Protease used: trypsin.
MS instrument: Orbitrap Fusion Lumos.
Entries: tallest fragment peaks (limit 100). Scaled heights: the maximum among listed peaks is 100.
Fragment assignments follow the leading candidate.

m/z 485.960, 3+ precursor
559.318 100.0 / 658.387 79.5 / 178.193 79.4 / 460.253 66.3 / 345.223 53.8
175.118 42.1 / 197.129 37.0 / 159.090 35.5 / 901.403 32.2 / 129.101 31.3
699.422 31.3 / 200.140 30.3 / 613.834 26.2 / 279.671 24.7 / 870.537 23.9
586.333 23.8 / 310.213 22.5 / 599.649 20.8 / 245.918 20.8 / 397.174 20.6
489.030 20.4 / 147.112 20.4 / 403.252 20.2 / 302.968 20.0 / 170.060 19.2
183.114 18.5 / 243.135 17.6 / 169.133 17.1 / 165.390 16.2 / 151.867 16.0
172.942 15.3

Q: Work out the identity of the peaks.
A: y1 +R (175.118); y3 +LG (345.223); y4 +D (460.253); y5 +V (559.318); y6 +V (658.387); y8 +LV (870.537); b5 (586.333); b6 +L (699.422); internal-PV-CO (169.133); internal-PV (197.129); internal-PVL (310.213)

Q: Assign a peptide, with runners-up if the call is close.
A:
#1 FKNPVLVVVDLGR - firm